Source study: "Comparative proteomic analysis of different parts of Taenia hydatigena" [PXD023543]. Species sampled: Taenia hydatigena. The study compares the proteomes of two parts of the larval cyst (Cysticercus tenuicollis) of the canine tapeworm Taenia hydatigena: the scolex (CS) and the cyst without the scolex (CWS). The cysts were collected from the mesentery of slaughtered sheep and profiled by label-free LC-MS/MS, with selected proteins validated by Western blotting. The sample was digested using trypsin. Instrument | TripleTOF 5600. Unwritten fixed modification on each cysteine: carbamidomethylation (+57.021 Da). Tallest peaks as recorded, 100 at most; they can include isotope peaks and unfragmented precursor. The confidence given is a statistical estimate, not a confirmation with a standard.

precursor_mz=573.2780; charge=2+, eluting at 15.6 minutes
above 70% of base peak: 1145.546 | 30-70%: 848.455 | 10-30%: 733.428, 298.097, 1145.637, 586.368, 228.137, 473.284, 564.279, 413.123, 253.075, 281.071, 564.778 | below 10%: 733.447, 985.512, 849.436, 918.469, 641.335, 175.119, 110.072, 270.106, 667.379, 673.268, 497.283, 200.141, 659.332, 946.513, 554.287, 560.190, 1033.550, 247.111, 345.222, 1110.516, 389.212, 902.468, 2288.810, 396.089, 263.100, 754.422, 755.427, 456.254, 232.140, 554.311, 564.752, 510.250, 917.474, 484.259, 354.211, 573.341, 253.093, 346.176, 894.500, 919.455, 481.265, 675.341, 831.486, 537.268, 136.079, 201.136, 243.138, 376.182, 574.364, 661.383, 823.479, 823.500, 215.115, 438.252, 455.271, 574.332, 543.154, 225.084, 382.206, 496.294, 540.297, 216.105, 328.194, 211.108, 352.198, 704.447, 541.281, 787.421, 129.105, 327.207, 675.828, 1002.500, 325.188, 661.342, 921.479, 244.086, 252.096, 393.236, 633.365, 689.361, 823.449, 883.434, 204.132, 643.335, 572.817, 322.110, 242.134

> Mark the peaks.
- 110.072: immonium H
- 175.119: y1
- 215.115: y2-NH3
- 232.140: y2
- 270.106: a2
- 298.097: b2
- 328.194: y3-NH3
- 345.222: y3
- 413.123: b3
- 455.271: y4-H2O
- 456.254: y4-NH3
- 473.284: y4
- 484.259: y8-H2O 2+
- 560.190: b4
- 564.279: precursor-H2O 2+
- 564.778: precursor-H2O 2+ 13C
- 586.368: y5
- 673.268: b5
- 733.428: y6
- 848.455: y7
- 985.512: y8
- 1145.546: precursor

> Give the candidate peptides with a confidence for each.
  CHDFIQIGR (99%)

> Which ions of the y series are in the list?
y1, y2, y3, y4, y5, y6, y7 and y8.

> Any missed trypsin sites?
There are none.

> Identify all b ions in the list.
b2, b3, b4 and b5.